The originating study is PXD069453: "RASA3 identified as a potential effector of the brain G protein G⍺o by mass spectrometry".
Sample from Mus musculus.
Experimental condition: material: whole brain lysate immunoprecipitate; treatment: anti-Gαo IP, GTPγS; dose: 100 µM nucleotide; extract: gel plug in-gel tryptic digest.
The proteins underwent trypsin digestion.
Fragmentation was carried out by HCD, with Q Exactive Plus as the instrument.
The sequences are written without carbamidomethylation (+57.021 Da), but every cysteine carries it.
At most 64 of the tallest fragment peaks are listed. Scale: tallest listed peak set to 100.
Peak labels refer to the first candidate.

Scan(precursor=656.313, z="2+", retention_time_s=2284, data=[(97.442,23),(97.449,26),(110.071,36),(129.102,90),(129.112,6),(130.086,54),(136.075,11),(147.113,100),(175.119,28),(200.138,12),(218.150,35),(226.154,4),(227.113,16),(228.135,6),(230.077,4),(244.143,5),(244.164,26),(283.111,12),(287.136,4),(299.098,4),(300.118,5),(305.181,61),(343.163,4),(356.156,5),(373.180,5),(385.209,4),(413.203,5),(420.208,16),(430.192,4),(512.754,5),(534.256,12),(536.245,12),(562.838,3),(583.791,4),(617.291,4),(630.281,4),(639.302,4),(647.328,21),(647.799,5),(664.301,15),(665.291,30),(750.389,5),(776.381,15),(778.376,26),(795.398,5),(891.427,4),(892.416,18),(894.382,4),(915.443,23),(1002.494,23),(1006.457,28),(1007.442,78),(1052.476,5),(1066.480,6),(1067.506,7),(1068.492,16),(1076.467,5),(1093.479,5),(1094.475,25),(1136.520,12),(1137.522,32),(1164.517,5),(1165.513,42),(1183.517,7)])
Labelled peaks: 147.113 -> y1 +K; 218.150 -> y2 +A; 305.181 -> y3 +S; 420.208 -> y4 +D; 534.256 -> y5 +N; 647.328 -> y6 +L; 776.381 -> y7 +Q(deam); 1068.492 -> y9 +EY; 244.143 -> b2 +SR; 373.180 -> b3 +E; 536.245 -> b4 +Y; 665.291 -> b5 +Q(deam); 778.376 -> b6 +L; 892.416 -> b7 +N; 1007.442 -> b8 +D; 1094.475 -> b9 +S; 1165.513 -> b10 +A; 129.102 -> y1-H2O; 130.086 -> y1-NH3; 200.138 -> y2-H2O; 227.113 -> b2-NH3; 356.156 -> b3-NH3; 1076.467 -> b9-H2O; 1066.480 -> a9; 1137.522 -> a10; 647.799 -> precursor-NH3^2+; 228.135 -> int(LN); 230.077 -> int(ND); 343.163 -> int(LND); 430.192 -> int(LNDS); 136.075 -> imm Y
Peptide call: SREYQ(deam)LNDSAK
Confidence in the match: 99%
Also possible: none
Modified residues: deamidation on Q5
Elemental formula: C54H86N16O22
Bond coverage: 9 of 10
From protein: Guanine nucleotide-binding protein G(o) subunit alpha (Gnao1, P18872)
Observed mass: 1310.611 Da
Order taken from the database: S1-R2